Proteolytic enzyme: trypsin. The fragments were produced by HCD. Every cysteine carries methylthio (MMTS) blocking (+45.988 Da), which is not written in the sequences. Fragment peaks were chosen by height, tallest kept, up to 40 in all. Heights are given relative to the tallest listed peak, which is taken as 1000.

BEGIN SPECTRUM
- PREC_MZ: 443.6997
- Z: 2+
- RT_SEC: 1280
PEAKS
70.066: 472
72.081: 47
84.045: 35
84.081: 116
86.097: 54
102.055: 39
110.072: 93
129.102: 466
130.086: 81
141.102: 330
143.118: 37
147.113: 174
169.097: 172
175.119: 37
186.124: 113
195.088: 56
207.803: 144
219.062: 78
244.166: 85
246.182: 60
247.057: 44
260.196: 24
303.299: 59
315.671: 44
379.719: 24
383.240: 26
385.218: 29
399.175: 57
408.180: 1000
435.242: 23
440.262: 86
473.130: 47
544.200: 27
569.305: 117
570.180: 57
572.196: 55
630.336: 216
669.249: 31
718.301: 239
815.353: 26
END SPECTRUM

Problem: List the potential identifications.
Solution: APCEGHVK
How sure: very high
Also possible: -

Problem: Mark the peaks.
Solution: y1 147.113, y2 246.182, y3 383.240, y4 440.262, y5 569.305, y6 718.301, y7 815.353, y7²⁺ 408.180, b2 169.097, y1-H2O 129.102, y1-NH3 130.086, y7-H2O²⁺ 399.175, a2 141.102, int GH 195.088, int PC-CO 219.062, int PC 247.057, int CEGH 473.130, int PCEGH 570.180, int PCEGHV 669.249, imm. P 70.066, imm. V 72.081, imm. E-H2O 84.045, imm. K-NH3 84.081, imm. E 102.055, imm. H 110.072

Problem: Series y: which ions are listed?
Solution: y1, y2, y3, y4, y5, y6 and y7.

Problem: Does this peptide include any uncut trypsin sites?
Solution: There are none.